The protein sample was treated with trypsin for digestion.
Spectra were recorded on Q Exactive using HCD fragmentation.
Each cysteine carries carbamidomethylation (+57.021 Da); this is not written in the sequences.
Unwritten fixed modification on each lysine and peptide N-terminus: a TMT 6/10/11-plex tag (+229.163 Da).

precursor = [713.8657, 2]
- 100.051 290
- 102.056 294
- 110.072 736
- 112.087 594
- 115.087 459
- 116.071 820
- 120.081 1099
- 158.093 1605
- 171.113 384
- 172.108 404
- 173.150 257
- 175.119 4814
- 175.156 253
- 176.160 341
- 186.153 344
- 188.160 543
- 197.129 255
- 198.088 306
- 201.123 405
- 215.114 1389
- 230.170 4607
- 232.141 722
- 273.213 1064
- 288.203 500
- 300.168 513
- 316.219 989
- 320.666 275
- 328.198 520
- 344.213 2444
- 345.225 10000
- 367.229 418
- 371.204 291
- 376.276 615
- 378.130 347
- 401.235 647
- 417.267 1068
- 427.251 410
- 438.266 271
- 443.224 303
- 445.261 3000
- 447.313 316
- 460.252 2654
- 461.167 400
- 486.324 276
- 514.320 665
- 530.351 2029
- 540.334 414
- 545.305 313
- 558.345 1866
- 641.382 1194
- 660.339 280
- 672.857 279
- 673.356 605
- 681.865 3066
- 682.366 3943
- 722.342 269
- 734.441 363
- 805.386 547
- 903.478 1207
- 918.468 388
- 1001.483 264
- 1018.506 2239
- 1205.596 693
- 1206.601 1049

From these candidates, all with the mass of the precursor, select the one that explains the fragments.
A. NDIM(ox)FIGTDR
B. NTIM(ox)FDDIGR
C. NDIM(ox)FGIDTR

Choice B (NTIM(ox)FDDIGR). Matched fragment ions of the b and y series: 2 for A, 8 for B and 2 for C.

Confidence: 99%
Peak assignments: y1 +R at 175.119, y2 +G at 232.141, y3 +I at 345.225, y4 +D at 460.252, y6 +FD at 722.342, b1 +N at 344.213, b2 +T at 445.261, b3 +I at 558.345, y1-NH3 at 158.093, y2-NH3 at 215.114, y3-NH3 at 328.198, y4-NH3 at 443.224, y7-CH4SO at 805.386, y8-CH4SO at 918.468, b2-H2O at 427.251, b3-H2O at 540.334, b4-CH4SO at 641.382, b6-CH4SO at 903.478, b7-CH4SO at 1018.506, a1 at 316.219, a2 at 417.267, a3 at 530.351, p-CH4SO++ at 681.865, int IG at 171.113, int FDD at 378.130, imm R-NH3 at 112.087, imm F at 120.081, tag ion at 230.170, p-CH4SO++ isotope at 682.366